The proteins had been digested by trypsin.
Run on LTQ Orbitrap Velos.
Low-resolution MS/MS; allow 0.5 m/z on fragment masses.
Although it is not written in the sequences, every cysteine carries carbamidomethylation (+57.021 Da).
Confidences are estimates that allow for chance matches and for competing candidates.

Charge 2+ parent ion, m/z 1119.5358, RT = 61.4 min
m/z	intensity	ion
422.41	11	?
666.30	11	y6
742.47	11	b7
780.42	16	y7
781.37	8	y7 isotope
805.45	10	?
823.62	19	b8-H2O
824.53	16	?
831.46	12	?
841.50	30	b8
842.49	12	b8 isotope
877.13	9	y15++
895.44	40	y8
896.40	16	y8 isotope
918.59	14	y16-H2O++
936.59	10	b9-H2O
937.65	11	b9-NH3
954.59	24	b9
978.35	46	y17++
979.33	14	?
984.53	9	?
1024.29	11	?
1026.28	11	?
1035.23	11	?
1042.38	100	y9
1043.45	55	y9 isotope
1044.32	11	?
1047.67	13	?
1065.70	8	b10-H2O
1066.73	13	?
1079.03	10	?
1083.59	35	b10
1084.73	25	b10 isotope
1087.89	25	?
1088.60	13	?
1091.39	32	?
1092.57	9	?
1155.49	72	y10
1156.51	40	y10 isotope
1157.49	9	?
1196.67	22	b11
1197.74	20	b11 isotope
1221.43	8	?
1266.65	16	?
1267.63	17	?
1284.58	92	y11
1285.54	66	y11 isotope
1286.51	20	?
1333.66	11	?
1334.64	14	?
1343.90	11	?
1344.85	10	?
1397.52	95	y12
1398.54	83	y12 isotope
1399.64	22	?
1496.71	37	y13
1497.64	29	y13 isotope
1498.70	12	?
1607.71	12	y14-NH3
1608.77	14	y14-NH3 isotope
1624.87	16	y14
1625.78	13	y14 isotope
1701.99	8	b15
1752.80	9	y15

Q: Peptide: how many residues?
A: Length: 20 residues.

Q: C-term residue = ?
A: The residue is lysine (K).

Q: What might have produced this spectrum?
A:
1. AVLTTQQVLEIM(+15.99)DNEDGM(+15.99)AK (0.99)

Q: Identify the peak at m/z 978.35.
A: You are looking at y17++ at m/z 978.35, which corresponds to the last 17 residues (TTQQVLEIMDNEDGMAK), charge 2+.

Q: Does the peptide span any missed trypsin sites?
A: None present.

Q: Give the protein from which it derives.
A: hexokinase (HK3, A0A8V0Y5M6), residues 469 to 488.

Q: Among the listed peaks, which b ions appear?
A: b7, b8, b9, b10, b11 and b15.